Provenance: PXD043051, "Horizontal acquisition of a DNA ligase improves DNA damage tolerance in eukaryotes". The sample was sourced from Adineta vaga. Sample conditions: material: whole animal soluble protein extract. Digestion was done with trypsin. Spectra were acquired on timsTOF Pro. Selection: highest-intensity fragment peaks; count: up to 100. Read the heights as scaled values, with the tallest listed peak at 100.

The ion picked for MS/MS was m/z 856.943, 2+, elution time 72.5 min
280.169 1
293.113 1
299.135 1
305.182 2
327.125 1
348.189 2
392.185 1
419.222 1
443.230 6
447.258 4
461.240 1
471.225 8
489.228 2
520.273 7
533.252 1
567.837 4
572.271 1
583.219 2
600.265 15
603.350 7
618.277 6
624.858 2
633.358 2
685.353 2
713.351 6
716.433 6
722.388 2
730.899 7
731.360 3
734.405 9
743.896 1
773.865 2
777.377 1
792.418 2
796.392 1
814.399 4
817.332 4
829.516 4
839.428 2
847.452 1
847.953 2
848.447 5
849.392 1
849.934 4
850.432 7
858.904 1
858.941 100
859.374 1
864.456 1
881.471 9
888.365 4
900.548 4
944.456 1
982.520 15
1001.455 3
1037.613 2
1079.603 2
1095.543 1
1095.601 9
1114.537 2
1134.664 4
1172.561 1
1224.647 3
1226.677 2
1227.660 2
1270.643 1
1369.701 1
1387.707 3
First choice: EPVYEITFTITNTGK
P(correct): 99%
Competing matches: -
PTMs: none
Molecular formula: C78H121N17O26
Matched intensity: 34%
Bond coverage: 12 of 14
Peptide ends: one end was not made by the enzyme
Marked peaks: y3 = 305.182; y4 = 419.222; y5 = 520.273; y6 = 633.358; y7 = 734.405; y8 = 881.471; y9 = 982.520; y10 = 1095.601; y11 = 1224.647; y12 = 1387.707; y13(2+) = 743.896; y14(2+) = 792.418; b4 = 489.228; b5 = 618.277; b6 = 731.360; y12-18 = 1369.701; y12-18(2+) = 685.353; b4-18 = 471.225; b5-18 = 600.265; b6-18 = 713.351; b7-18 = 814.399; a4 = 461.240